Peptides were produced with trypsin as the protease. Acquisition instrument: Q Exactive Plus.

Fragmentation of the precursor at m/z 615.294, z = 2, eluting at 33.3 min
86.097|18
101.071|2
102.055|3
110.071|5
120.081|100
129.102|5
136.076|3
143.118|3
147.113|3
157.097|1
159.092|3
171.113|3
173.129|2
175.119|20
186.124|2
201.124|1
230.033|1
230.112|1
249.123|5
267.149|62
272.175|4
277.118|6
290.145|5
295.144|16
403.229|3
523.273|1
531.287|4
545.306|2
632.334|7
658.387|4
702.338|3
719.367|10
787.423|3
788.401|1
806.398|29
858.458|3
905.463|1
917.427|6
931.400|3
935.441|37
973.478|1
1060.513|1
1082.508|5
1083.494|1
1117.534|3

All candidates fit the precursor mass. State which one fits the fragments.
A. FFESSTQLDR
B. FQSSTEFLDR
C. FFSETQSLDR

Candidate A. Matched b and y ion counts: 10 for A, 4 for B and 7 for C.

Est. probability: 0.99
Identified fragments: 86.097 Imm-L/I | 101.071 Imm-Q | 102.055 Imm-E | 120.081 Imm-F | 175.119 y1 | 230.112 internal TQ | 249.123 internal FE-28 | 267.149 a2 | 277.118 internal FE | 290.145 y2 | 295.144 b2 | 403.229 y3 | 531.287 y4 | 632.334 y5 | 702.338 y6-17 | 719.367 y6 | 806.398 y7 | 917.427 y8-18 | 935.441 y8 | 1082.508 y9